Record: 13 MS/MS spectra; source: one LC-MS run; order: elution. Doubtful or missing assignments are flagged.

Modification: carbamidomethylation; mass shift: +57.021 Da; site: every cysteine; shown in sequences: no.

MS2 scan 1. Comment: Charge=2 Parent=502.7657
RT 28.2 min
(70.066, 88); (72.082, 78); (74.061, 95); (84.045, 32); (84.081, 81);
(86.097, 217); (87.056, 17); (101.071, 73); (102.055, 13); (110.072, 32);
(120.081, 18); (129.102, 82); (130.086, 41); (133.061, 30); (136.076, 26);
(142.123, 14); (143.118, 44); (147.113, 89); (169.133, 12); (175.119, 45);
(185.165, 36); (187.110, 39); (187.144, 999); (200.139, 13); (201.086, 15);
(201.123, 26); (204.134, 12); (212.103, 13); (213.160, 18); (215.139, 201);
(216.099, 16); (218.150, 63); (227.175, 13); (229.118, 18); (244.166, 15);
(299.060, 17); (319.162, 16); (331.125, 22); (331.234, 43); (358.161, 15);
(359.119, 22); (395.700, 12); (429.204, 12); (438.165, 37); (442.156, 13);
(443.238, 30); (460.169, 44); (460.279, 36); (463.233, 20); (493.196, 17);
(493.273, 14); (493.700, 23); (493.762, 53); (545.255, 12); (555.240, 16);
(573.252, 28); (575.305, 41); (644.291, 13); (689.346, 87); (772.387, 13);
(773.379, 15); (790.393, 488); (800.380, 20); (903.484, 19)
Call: no reliable match

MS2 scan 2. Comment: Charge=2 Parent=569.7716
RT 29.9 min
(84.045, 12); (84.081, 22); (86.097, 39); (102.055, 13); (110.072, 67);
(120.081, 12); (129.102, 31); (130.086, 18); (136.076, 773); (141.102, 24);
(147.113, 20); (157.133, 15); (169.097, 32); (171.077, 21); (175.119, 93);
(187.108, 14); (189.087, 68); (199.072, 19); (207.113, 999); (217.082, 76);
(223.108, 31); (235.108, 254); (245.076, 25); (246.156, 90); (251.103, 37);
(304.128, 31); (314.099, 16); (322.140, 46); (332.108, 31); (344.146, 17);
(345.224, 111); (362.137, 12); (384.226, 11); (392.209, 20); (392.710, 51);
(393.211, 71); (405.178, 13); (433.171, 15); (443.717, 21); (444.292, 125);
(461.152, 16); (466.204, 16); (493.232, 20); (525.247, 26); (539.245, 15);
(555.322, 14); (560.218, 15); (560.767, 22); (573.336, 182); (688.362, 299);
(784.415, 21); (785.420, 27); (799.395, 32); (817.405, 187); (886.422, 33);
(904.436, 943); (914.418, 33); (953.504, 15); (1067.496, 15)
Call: unknown

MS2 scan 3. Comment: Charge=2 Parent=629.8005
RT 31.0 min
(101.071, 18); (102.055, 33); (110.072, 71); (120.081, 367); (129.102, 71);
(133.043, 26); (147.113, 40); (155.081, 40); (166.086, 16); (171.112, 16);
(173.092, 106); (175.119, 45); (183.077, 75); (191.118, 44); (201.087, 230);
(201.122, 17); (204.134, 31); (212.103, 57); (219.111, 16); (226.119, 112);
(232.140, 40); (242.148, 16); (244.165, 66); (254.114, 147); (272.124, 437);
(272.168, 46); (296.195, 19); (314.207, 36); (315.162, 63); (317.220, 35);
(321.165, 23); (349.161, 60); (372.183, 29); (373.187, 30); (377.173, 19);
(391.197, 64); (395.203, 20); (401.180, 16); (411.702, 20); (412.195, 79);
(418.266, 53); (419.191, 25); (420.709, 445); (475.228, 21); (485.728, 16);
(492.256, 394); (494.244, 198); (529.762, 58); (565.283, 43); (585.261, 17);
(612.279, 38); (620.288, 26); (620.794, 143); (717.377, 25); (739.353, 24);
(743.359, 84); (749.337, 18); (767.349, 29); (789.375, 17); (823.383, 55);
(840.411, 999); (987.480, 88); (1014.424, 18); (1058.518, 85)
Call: EAAFPNHPYGR
Reliability: 0.99
Modifications: none | Order not shown by the fragments: none
Explained peaks: [(102.055, "a(1)"), (110.072, "imm H"), (120.081, "imm F"), (173.092, "a(2)"), (175.119, "y(1)"), (183.077, "b(2)-H2O"), (191.118, "int(AF-CO)"), (201.087, "b(2)"), (212.103, "int(PN)"), (219.111, "int(AF)"), (232.140, "y(2)"), (254.114, "b(3)-H2O"), (272.124, "b(3)"), (315.162, "y(5)^2"), (349.161, "int(PNH)"), (372.183, "y(6)^2"), (391.197, "a(4)"), (395.203, "y(3)"), (401.180, "b(4)-H2O"), (412.195, "y(7)-NH3^2"), (419.191, "b(4)"), (420.709, "y(7)^2"), (475.228, "y(4)-NH3"), (485.728, "y(8)-NH3^2"), (492.256, "y(4)"), (494.244, "y(8)^2"), (529.762, "y(9)^2"), (565.283, "y(10)^2"), (612.279, "b(6)-H2O"), (620.794, "precursor-H2O^2"), (739.353, "a(7)"), (743.359, "y(6)"), (749.337, "b(7)-H2O"), (767.349, "b(7)"), (823.383, "y(7)-NH3"), (840.411, "y(7)"), (987.480, "y(8)"), (1058.518, "y(9)")]

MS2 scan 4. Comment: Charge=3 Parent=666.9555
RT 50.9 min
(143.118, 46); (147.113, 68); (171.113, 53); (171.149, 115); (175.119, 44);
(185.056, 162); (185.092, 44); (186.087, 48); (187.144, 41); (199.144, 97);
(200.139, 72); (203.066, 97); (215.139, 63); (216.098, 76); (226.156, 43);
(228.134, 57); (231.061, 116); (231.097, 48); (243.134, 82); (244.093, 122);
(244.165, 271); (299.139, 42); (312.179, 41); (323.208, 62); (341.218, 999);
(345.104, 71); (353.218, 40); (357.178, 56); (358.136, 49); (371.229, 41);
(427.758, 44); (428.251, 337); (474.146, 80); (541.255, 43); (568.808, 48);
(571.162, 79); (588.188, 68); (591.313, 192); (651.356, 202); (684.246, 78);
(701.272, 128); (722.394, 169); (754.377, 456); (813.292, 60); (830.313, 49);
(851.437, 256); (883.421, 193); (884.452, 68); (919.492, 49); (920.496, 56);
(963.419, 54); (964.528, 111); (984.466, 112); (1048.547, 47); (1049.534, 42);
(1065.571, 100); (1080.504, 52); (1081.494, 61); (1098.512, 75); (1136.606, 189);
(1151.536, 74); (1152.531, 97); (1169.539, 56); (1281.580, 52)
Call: unassigned

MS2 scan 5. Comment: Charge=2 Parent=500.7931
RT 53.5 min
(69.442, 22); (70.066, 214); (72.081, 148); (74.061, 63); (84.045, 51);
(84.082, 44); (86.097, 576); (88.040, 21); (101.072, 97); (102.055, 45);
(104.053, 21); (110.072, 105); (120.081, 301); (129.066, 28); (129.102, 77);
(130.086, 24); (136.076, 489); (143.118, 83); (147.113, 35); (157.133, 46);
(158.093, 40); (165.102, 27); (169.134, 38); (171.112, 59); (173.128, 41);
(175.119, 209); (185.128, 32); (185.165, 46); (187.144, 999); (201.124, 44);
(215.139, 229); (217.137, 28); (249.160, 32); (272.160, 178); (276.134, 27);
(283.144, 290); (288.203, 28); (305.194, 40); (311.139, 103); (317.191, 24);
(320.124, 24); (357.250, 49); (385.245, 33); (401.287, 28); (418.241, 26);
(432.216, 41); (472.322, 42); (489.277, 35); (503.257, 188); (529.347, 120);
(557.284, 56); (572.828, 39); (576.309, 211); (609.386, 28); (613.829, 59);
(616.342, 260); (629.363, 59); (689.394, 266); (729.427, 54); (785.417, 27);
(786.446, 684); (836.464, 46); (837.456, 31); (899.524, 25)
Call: unassigned

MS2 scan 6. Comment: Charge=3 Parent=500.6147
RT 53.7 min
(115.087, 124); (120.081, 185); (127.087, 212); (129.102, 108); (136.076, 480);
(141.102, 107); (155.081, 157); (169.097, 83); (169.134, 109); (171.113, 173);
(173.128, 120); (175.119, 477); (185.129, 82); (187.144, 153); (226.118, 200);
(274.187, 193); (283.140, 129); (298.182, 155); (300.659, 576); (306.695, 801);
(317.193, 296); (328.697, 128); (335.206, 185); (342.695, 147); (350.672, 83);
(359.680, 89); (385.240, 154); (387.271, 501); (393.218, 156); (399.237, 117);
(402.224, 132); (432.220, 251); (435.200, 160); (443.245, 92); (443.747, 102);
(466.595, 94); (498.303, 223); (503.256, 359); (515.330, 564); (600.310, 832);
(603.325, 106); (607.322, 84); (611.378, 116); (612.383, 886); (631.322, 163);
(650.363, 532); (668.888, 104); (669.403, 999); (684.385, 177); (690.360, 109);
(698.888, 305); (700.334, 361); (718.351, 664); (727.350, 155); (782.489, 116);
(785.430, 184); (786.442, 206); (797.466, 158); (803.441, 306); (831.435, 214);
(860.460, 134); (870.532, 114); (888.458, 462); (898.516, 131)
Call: YDRP(+15.99)VALGPQIVR
Reliability: 0.45
Runners-up: another sequence or form (0.55)
Explained peaks: [(127.087, "int(GP-CO)"), (136.076, "imm Y"), (155.081, "int(GP)"), (171.113, "int(VA)"), (175.119, "y(1)"), (185.129, "int(AL)"), (226.118, "int(PQ)"), (274.187, "y(2)"), (283.140, "int(GPQ)"), (298.182, "y(5)-NH3^2"), (306.695, "y(5)^2"), (335.206, "y(6)^2"), (350.672, "b(6)-H2O^2"), (359.680, "b(6)^2"), (387.271, "y(3)"), (435.200, "b(3)"), (498.303, "y(4)-NH3"), (515.330, "y(4)"), (611.378, "y(11)^2"), (612.383, "y(5)"), (668.888, "y(12)^2"), (669.403, "y(6)"), (690.360, "a(6)"), (718.351, "b(6)"), (782.489, "y(7)"), (803.441, "a(7)"), (831.435, "b(7)"), (860.460, "a(8)"), (888.458, "b(8)")]

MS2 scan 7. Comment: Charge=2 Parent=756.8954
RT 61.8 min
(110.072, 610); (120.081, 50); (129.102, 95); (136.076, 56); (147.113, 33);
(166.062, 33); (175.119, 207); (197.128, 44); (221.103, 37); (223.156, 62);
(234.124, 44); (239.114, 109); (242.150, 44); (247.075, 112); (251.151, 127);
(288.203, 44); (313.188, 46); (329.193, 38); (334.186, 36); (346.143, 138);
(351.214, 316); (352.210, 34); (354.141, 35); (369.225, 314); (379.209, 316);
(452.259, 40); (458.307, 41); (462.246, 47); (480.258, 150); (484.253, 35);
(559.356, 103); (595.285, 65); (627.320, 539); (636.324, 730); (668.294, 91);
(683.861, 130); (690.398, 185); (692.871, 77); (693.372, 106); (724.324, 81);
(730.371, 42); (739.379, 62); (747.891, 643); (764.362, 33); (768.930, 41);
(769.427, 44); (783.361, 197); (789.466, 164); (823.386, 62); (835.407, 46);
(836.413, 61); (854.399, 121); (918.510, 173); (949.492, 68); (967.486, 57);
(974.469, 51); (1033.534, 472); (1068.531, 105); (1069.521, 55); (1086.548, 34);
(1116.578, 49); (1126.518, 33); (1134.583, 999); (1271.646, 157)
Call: GALHTDELM(+15.99)AAVVR(+14.02)
Reliability: 0.25
Runners-up: another sequence or form (0.75)
Explained peaks: [(110.072, "imm H"), (221.103, "int(HT-H2O)"), (223.156, "int(LH-CO)"), (239.114, "int(HT)"), (242.150, "b(3)"), (251.151, "int(LH)"), (288.203, "y(2)"), (351.214, "a(4)"), (354.141, "int(HTD)"), (379.209, "b(4)"), (452.259, "a(5)"), (458.307, "y(4)"), (462.246, "b(5)-H2O"), (480.258, "b(5)"), (595.285, "b(6)"), (627.320, "y(11)-H2O^2"), (636.324, "y(11)^2"), (683.861, "y(12)-H2O^2"), (692.871, "y(12)^2"), (693.372, "y(12)^2 isotope"), (724.324, "b(7)"), (747.891, "precursor-H2O^2"), (789.466, "y(7)"), (918.510, "y(8)"), (1033.534, "y(9)"), (1116.578, "y(10)-H2O"), (1126.518, "b(11)"), (1134.583, "y(10)"), (1271.646, "y(11)")]

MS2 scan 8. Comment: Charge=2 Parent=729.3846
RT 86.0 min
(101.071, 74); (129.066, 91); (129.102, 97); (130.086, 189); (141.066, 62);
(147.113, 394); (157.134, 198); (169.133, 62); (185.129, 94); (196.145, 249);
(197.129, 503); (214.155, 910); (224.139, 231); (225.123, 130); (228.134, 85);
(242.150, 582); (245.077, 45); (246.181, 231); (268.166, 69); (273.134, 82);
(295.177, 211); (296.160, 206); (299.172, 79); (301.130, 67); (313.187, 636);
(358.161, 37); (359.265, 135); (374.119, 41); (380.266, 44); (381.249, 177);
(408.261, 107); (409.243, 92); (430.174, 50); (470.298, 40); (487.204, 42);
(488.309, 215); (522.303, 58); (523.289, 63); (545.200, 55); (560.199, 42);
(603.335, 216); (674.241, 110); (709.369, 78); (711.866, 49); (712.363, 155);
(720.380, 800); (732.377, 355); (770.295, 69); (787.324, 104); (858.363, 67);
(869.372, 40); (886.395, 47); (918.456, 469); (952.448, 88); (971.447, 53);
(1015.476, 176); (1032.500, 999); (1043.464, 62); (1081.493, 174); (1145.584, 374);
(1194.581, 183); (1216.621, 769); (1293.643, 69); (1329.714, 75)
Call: no reliable match

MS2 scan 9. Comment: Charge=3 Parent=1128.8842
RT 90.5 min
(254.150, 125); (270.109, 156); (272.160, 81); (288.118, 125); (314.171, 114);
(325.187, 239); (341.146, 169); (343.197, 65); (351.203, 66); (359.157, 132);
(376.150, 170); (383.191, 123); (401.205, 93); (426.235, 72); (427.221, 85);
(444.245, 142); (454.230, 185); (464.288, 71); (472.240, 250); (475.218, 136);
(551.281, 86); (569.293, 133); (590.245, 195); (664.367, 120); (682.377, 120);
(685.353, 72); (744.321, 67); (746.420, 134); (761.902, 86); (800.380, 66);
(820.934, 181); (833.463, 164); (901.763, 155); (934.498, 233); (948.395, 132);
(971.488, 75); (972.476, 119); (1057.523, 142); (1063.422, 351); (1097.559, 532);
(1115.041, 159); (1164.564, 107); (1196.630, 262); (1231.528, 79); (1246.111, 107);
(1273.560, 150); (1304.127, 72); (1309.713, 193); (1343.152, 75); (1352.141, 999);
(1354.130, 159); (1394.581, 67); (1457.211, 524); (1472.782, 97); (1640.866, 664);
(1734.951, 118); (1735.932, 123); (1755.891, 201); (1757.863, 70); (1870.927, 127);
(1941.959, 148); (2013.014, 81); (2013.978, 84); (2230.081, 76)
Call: no confident match

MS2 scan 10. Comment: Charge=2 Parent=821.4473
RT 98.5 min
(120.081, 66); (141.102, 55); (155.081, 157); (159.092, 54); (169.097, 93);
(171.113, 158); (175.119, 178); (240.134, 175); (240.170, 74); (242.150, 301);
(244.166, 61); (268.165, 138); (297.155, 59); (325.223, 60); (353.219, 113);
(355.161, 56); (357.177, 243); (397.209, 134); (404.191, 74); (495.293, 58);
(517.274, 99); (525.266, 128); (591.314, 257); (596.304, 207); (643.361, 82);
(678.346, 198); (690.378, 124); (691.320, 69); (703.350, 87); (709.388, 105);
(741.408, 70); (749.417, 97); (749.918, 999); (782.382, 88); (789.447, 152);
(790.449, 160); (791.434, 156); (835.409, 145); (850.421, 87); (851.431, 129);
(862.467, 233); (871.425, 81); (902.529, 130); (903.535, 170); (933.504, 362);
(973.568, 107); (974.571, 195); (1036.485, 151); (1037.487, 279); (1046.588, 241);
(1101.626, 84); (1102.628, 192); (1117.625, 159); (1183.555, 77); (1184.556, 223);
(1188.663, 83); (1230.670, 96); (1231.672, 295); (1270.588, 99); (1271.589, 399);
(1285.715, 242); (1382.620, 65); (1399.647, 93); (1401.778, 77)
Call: AAPGIEQ(+0.98)AIVTLTAER selected as M+1
Reliability: 0.90
Modifications: deamidation on Q7 | Order not shown by the fragments: I5-Q7, T11-E15
Explained peaks: [(175.119, "y(1)"), (240.134, "b(3)"), (268.165, "int(PGI)"), (297.155, "b(4)"), (397.209, "int(PGIE)"), (690.378, "y(6)"), (749.918, "y(14)^2"), (789.447, "y(7)"), (790.449, "y(7) isotope"), (902.529, "y(8)"), (903.535, "y(8) isotope"), (933.504, "b(10)-H2O"), (973.568, "y(9)"), (974.571, "y(9) isotope")]

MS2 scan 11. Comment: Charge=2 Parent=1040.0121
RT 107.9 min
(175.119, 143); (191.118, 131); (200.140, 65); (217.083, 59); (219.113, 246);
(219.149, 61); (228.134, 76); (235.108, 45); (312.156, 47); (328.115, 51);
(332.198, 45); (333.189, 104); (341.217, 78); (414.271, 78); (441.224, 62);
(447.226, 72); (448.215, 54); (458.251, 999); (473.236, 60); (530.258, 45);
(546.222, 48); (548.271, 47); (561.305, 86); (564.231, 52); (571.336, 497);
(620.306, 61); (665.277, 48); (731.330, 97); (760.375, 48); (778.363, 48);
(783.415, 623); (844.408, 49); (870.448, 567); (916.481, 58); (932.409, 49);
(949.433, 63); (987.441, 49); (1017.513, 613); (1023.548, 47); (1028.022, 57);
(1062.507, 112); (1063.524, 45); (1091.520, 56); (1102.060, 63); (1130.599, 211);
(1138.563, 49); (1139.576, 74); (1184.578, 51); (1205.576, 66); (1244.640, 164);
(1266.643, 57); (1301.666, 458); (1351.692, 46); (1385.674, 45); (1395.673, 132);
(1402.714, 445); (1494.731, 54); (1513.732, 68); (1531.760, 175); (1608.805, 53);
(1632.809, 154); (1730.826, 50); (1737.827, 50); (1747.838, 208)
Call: no confident match

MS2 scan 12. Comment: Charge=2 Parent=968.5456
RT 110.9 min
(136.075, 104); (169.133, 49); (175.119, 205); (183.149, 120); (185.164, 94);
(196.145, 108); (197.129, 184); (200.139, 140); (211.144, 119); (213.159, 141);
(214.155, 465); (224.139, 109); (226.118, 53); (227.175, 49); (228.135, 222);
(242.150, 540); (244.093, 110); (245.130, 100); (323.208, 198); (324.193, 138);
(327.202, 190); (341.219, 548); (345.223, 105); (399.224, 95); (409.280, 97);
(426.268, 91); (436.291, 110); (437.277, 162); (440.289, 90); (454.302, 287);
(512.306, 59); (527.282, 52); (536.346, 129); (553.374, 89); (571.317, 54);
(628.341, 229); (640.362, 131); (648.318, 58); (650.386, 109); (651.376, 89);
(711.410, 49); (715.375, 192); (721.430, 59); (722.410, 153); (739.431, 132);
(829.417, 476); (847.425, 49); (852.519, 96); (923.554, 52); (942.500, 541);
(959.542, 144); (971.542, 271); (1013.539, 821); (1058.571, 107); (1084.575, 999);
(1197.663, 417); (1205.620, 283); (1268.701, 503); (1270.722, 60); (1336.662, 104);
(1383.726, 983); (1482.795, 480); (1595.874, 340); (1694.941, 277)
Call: QIVLVDALT(+27.99)ALNSGPAAVR
Reliability: 0.50
Runners-up: QIVLVDALTALNS(+27.99)GPAAVR (0.20); QIVLVDALAT(+27.99)LNSGPAAVR (0.15); another sequence or form (0.15)
Explained peaks (first sequence): [(175.119, "y(1)"), (185.164, "int(IV-CO)"), (200.139, "int(LN-CO)"), (213.159, "int(IV)"), (214.155, "a(2)"), (224.139, "b(2)-H2O"), (226.118, "int(GPA)"), (228.135, "int(LN)"), (242.150, "b(2)"), (323.208, "b(3)-H2O"), (324.193, "b(3)-NH3"), (341.219, "b(3)"), (345.223, "y(3)"), (399.224, "int(LVDA)"), (436.291, "b(4)-H2O"), (437.277, "b(4)-NH3"), (454.302, "b(4)"), (536.346, "b(5)-NH3"), (553.374, "b(5)"), (650.386, "b(6)-H2O"), (651.376, "b(6)-NH3"), (721.430, "b(7)-H2O"), (722.410, "b(7)-NH3"), (739.431, "b(7)"), (852.519, "b(8)"), (959.542, "precursor-H2O^2"), (1084.575, "y(11)"), (1197.663, "y(12)"), (1268.701, "y(13)"), (1383.726, "y(14)"), (1482.795, "y(15)"), (1595.874, "y(16)"), (1694.941, "y(17)")]

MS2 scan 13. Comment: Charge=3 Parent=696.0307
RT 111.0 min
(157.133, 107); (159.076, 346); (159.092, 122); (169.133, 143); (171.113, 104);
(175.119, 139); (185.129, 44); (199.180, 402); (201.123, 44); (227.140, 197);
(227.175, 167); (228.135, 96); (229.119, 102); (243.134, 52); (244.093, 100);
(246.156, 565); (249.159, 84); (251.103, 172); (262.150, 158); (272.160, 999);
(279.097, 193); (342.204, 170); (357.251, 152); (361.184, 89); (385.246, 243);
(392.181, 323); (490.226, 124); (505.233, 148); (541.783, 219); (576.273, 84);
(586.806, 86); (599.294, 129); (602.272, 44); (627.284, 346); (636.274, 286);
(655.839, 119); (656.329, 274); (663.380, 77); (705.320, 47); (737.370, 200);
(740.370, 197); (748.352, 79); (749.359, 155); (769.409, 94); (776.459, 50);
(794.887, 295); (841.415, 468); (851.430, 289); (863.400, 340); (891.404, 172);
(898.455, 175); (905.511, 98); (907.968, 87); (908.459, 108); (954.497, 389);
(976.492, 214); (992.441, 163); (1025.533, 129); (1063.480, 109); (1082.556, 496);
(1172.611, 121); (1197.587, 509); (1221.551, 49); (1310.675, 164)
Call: VAGEELAIEPVLNLMQDSR selected as M+2
Reliability: 0.99
Modifications: none | Order not shown by the fragments: V1-A2, E4-L6, A7-E9, P10-V11, Q16-D17
Explained peaks: [(171.113, "b(2)"), (175.119, "y(1)"), (228.135, "b(3)"), (262.150, "y(2)"), (505.233, "y(4)"), (586.806, "y(10)^2"), (599.294, "b(6)"), (636.274, "y(5)"), (749.359, "y(6)"), (863.400, "y(7)"), (976.492, "y(8)"), (1172.611, "y(10)")]

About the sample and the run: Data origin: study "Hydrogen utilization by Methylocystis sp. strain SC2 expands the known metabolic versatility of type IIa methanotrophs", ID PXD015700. This one is from Methylocystis hydrogenophila. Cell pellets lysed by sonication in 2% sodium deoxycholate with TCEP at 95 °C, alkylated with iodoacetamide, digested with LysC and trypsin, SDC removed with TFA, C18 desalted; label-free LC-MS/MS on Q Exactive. Conditions of this sample: strain: SC2; material: cells. Proteins were digested with trypsin. Measurements were performed with Q Exactive as the instrument.